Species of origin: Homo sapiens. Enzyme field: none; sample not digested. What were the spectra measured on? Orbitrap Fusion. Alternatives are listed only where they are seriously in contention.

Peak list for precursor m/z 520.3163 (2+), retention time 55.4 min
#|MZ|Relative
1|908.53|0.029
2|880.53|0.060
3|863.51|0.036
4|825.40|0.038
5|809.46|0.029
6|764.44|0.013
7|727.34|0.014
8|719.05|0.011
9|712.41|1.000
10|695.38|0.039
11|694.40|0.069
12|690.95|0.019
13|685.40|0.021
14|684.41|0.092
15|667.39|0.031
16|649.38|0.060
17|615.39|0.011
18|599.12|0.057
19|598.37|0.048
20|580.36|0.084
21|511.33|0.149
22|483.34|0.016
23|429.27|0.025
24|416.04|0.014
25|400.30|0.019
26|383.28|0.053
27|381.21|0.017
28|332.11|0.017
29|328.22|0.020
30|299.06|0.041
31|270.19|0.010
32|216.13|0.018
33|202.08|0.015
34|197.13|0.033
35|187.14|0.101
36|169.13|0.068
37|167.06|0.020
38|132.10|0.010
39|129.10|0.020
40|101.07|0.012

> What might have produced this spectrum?
RLLQSNPVL (0.99)

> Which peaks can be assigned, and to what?
101.07 -> imm. Q, 132.10 -> y(1), 169.13 -> internal PV-CO, 197.13 -> internal PV, 202.08 -> internal SN, 270.19 -> b(2), 328.22 -> y(3), 383.28 -> b(3), 483.34 -> a(4), 511.33 -> b(4), 580.36 -> b(5)-H2O, 598.37 -> b(5), 684.41 -> a(6), 694.40 -> b(6)-H2O, 695.38 -> b(6)-NH3, 712.41 -> b(6), 809.46 -> b(7), 880.53 -> a(8), 908.53 -> b(8)